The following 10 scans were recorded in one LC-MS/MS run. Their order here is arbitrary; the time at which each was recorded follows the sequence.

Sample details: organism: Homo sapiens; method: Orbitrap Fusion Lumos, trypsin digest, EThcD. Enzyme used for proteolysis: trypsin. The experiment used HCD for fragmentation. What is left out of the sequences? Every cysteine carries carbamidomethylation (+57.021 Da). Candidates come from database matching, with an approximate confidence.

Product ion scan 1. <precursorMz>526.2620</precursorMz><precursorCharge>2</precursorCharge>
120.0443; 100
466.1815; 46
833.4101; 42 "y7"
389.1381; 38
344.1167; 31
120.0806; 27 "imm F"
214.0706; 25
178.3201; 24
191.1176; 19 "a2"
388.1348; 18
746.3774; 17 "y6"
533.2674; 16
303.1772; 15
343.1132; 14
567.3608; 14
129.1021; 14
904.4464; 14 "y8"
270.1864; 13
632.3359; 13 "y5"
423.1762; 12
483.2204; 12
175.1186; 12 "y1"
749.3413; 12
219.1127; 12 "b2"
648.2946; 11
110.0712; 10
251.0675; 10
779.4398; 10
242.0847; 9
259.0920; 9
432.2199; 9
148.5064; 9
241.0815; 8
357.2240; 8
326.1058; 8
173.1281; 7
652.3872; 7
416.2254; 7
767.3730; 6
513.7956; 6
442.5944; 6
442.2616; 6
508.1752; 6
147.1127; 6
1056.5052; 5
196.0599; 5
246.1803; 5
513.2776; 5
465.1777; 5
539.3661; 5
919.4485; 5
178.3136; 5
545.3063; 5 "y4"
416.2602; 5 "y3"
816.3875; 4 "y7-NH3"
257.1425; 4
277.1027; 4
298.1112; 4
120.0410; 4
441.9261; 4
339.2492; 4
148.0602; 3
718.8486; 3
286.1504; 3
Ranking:
1. FASNSEQLR | 95%
RT: 17.4 min

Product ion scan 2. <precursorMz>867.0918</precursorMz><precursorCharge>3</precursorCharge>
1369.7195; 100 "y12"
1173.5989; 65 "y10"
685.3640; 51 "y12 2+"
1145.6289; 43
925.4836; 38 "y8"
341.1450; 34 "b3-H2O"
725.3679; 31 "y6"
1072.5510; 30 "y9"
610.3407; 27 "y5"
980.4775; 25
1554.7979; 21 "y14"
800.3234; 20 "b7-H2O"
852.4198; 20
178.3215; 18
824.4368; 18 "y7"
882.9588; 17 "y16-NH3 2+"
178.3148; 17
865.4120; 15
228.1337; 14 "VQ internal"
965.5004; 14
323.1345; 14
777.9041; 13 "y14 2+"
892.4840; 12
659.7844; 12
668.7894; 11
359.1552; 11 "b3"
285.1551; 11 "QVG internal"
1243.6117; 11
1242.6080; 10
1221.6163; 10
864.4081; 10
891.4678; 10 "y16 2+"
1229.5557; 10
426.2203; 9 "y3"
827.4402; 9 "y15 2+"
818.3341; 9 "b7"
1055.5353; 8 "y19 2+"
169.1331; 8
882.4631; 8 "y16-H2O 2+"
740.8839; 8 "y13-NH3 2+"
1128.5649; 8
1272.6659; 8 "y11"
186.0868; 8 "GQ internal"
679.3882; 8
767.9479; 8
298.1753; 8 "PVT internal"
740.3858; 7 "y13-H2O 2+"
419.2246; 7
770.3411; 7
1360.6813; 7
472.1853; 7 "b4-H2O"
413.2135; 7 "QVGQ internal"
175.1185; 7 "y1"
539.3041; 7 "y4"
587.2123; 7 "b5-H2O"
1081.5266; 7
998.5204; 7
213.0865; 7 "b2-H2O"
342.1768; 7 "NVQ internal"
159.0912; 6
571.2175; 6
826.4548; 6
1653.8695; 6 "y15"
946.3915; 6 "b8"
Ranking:
1. ETQMDNVQVGQPVTFTVDALNHR | 99%
RT: 109.2 min

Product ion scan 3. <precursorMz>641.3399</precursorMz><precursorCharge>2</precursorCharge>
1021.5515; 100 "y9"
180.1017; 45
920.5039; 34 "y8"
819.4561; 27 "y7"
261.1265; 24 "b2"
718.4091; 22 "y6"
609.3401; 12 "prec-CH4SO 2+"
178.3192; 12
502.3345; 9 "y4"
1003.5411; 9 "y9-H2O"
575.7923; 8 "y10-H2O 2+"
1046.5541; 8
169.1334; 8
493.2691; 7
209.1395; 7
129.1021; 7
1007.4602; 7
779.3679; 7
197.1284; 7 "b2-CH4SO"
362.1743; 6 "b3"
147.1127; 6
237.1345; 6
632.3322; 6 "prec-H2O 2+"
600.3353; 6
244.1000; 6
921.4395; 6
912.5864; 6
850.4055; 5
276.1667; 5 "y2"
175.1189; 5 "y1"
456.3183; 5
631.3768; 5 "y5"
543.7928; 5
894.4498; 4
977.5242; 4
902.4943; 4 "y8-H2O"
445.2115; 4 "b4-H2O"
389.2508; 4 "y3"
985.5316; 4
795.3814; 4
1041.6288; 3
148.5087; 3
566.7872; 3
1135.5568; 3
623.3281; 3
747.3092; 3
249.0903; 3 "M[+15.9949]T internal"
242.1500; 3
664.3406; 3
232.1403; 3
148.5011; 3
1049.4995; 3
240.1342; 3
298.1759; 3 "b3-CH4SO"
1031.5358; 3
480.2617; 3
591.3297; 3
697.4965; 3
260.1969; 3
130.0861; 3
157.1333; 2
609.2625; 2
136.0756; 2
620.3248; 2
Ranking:
1. LM[+15.9949]TTTSELITR | 99%
Probably co-isolated: ACQAAGIDFDGR (2+), giving y2 232.1403, y5 609.2625, y7 779.3679, y8 850.4055, y9 921.4395, y10 1049.4995
RT: 47.7 min

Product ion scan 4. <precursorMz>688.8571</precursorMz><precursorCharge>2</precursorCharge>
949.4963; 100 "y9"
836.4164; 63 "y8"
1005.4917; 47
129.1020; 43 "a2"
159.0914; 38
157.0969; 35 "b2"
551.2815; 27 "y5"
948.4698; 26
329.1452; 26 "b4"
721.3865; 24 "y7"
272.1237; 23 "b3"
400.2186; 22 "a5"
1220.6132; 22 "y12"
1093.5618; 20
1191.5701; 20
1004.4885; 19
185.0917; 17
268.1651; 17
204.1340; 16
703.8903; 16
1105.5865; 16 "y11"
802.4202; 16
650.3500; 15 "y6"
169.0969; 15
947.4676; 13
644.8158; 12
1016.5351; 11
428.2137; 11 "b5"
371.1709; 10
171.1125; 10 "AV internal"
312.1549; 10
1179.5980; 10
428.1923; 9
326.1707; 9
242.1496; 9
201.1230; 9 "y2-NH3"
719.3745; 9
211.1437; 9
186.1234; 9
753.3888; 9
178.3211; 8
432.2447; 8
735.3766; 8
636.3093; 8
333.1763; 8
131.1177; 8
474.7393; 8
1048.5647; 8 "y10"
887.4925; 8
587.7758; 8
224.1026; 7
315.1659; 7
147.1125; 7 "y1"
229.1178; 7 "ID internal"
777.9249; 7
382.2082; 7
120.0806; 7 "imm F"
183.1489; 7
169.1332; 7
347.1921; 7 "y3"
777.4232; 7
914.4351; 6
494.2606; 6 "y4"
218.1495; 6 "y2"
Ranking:
1. GVDGVIDAVGFEAK | 99%
Probably co-isolated: SPWGPMGMVVEGK (2+), giving b2 185.0917, y2 204.1340, y3 333.1763, b3 371.1709, b4 428.1923, y4 432.2447, y7 719.3745, y9 947.4676, y10 1004.4885
RT: 95.6 min

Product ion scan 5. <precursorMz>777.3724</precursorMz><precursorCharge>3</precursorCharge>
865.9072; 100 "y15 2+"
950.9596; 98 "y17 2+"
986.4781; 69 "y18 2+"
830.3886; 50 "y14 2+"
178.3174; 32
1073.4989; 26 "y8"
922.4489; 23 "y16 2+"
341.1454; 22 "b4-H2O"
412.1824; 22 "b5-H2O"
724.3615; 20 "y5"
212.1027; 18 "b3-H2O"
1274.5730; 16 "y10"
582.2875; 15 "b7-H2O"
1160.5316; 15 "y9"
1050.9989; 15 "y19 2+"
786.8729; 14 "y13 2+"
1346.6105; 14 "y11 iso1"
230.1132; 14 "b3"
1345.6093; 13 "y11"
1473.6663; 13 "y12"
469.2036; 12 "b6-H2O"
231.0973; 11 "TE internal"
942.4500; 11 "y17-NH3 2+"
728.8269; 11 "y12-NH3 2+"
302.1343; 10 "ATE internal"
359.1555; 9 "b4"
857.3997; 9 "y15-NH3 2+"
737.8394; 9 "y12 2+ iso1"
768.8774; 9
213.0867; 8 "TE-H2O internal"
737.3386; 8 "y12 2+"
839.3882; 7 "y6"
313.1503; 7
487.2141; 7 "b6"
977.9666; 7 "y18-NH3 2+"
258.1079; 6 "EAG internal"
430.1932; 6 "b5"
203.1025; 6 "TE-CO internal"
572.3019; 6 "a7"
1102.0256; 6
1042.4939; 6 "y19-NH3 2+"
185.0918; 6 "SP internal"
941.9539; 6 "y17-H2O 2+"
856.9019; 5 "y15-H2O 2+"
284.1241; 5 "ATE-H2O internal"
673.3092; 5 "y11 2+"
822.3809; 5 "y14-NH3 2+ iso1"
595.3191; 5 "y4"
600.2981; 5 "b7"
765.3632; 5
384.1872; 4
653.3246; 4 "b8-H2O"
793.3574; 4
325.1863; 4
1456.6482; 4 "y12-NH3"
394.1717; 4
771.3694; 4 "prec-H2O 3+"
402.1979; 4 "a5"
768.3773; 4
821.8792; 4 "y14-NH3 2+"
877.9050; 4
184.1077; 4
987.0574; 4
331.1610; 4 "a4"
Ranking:
1. GATEAGIASVQANSPHDERYEK | 99%
RT: 37.8 min

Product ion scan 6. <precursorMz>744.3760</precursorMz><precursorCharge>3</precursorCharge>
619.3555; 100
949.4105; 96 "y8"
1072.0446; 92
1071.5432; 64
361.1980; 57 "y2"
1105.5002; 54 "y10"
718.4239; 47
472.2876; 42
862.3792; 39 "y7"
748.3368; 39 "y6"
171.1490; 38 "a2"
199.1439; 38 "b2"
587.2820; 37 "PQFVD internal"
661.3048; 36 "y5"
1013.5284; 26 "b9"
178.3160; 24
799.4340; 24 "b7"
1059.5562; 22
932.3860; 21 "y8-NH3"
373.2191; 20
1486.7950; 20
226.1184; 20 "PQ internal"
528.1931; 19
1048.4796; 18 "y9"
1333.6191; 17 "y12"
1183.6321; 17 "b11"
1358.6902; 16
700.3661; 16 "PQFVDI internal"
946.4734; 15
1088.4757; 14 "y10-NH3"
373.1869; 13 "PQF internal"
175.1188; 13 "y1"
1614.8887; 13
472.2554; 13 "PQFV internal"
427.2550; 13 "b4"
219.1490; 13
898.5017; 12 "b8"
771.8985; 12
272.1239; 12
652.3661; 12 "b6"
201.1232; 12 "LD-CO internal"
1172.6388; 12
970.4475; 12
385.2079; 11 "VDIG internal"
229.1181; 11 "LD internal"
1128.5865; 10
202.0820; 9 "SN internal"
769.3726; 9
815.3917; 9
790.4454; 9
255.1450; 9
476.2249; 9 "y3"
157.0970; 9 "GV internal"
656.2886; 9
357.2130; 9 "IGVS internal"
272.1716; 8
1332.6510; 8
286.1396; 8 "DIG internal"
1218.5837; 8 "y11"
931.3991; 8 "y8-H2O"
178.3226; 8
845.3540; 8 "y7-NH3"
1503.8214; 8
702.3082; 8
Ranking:
1. VVLDPQFVDIGVSNSGQDWR | 99%
Probably co-isolated: SYGNRPVTALLSNLKPDAEDIVFVTPR (4+), giving y2 272.1716, y3 373.2191, y4 472.2876, y5 619.3555, y6 718.4239, b9 946.4734, b10 1059.5562, b11 1172.6388, y12 1358.6902, b14 1486.7950, b15 1614.8887
RT: 132.0 min

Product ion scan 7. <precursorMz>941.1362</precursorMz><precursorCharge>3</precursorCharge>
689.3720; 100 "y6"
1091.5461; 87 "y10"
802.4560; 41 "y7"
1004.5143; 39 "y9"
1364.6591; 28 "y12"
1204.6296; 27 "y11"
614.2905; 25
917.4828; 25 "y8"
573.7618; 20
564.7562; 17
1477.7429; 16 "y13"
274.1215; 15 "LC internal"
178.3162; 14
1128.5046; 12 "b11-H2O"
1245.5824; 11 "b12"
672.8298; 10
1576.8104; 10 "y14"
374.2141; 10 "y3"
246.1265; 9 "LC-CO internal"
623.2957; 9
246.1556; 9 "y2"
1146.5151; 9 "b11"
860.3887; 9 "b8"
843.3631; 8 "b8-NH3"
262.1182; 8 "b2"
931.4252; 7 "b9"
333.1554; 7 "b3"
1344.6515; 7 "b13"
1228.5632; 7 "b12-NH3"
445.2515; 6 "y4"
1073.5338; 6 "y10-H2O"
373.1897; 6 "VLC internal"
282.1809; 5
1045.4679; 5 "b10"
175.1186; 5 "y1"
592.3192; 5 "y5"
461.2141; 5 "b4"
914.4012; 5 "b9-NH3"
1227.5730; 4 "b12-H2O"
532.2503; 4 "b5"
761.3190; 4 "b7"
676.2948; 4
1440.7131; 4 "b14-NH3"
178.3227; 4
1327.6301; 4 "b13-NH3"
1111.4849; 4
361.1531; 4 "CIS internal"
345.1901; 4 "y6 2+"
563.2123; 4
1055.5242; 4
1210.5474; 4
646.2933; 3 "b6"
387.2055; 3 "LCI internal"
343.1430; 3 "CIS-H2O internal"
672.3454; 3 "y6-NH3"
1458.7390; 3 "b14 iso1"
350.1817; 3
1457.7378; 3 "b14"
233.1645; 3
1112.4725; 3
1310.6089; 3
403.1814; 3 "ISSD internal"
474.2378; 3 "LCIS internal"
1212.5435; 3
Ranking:
1. FNAQANDVANTVVLCISSDLPFAQAR | 99%
RT: 165.2 min

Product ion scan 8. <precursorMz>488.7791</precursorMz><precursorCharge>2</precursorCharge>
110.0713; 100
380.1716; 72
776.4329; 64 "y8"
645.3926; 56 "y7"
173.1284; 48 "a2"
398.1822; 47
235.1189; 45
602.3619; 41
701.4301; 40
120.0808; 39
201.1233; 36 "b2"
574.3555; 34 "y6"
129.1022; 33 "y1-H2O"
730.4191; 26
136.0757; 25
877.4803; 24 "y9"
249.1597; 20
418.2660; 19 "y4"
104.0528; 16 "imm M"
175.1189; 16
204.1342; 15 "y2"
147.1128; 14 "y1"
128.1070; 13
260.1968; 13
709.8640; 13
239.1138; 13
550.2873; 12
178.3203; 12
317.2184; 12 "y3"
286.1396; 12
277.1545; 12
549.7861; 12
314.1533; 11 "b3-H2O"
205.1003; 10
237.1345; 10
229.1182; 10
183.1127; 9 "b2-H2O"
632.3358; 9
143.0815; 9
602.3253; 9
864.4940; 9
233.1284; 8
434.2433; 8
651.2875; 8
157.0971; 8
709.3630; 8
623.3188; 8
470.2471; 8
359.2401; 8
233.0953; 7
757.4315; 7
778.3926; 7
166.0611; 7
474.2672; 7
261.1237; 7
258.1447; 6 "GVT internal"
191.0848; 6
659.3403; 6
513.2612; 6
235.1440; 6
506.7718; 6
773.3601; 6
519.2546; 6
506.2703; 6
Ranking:
1. VTMAGVTIGK | 99%
RT: 57.4 min

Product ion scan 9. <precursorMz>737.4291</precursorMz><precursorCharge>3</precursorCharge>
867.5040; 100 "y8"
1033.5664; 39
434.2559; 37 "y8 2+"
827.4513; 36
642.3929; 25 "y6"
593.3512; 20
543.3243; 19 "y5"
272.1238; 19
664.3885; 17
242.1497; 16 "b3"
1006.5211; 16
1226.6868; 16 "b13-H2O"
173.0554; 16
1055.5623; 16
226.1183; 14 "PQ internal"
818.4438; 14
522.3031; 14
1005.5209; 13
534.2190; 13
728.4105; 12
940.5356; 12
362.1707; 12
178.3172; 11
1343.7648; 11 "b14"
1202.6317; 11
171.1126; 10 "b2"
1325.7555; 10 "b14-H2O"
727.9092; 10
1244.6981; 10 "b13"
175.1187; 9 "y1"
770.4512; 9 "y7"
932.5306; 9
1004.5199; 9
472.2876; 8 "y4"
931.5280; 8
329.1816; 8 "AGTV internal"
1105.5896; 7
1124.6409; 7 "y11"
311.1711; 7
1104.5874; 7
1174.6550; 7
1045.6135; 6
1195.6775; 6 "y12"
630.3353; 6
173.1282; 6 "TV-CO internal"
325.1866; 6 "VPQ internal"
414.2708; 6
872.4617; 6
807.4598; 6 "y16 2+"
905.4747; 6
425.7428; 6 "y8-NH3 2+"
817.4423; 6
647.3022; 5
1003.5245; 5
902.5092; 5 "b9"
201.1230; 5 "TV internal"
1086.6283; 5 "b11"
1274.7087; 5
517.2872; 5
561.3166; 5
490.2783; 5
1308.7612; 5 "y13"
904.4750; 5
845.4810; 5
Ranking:
1. GLAIELPHALAGTVPQVASPIR | 99%
Probably co-isolated: HTAVIPIAGDQVTNDIAMALR (3+), giving y4 490.2783, b5 522.3031, y5 561.3166, y9 1004.5199
RT: 127.7 min

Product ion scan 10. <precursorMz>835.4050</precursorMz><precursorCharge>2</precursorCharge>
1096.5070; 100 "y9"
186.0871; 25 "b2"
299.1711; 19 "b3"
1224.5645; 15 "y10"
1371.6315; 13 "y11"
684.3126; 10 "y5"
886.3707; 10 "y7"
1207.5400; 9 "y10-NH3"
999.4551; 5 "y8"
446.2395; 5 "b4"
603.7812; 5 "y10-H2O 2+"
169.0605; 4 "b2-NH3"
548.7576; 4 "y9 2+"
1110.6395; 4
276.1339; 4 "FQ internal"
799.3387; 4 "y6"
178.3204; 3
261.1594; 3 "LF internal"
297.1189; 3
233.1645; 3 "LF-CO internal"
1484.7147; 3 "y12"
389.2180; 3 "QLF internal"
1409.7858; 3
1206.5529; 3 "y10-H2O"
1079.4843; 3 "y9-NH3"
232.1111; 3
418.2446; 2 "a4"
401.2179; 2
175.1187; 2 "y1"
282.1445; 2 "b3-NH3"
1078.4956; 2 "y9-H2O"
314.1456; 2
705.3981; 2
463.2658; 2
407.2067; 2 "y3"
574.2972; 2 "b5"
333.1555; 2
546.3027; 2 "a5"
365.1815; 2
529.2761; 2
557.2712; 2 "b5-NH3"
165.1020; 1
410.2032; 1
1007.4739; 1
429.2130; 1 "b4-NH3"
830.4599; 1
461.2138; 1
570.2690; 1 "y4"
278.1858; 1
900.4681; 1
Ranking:
1. GQLFQPLSDNYTMR | 99%
RT: 95.9 min